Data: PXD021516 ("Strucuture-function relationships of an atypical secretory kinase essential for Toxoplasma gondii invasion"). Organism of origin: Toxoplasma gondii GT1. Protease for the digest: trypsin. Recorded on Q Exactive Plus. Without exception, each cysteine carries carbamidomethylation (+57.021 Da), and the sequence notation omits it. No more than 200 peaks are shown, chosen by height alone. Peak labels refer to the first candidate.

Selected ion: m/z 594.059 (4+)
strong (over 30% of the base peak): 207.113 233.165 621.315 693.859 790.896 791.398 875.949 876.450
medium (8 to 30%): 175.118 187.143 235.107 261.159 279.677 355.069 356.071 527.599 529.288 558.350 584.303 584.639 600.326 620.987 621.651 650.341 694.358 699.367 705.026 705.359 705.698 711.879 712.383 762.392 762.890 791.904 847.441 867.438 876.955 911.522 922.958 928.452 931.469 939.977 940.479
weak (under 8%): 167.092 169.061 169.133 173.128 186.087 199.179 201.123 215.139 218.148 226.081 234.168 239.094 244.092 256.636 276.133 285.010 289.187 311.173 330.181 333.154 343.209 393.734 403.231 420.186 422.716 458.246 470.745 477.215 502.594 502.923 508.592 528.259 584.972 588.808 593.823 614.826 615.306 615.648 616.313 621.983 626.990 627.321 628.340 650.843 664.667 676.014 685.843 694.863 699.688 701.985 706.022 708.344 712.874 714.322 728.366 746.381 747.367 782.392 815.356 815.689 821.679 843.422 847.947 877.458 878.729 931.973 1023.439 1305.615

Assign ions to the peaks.
m/z 175.118: y1 +R
m/z 558.350: y4 +QVR
m/z 279.677: y4^2+
m/z 393.734: y6^2+ +LD
m/z 458.246: y7^2+ +E
m/z 614.826: y10^2+ +NAQ
m/z 650.341: y11^2+ +A
m/z 693.859: y12^2+ +S
m/z 762.392: y13^2+ +H
m/z 508.592: y13^3+
m/z 790.896: y14^2+ +G
m/z 527.599: y14^3+
m/z 847.441: y15^2+ +L
m/z 875.949: y16^2+ +G
m/z 584.303: y16^3+
m/z 939.977: y17^2+ +Q
m/z 626.990: y17^3+
m/z 676.014: y18^3+ +F
m/z 705.026: y19^3+ +S
m/z 261.159: b2 +FL
m/z 782.392: y14-17^2+
m/z 867.438: y16-17^2+
m/z 931.469: y17-17^2+
m/z 330.181: b3-18
m/z 621.315: b12-18^2+
m/z 233.165: a2
m/z 173.128: internal LS-28
m/z 186.087: internal QG
m/z 201.123: internal LS
m/z 207.113: internal SF-28
m/z 235.107: internal SF
m/z 244.092: internal DQ
m/z 276.133: internal FQ
m/z 333.154: internal FQG
m/z 420.186: internal SFQG
m/z 234.168: a2 isotope
m/z 584.639: y16^3+ isotope
m/z 584.972: y16^3+ 2nd isotope
m/z 627.321: y17^3+ isotope
m/z 650.843: y11^2+ isotope
m/z 694.358: y12^2+ isotope
m/z 694.863: y12^2+ 2nd isotope
m/z 705.359: y19^3+ isotope
m/z 705.698: y19^3+ 2nd isotope
m/z 762.890: y13^2+ isotope
m/z 791.398: y14^2+ isotope
m/z 791.904: y14^2+ 2nd isotope
m/z 847.947: y15^2+ isotope
m/z 876.450: y16^2+ isotope
m/z 876.955: y16^2+ 2nd isotope
m/z 877.458: y16^2+ 3rd isotope
m/z 931.973: y17-17^2+ isotope
m/z 940.479: y17^2+ isotope

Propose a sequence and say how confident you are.
FLSFQGLGHSANAQELDQVRR
Certainty: very high, 99%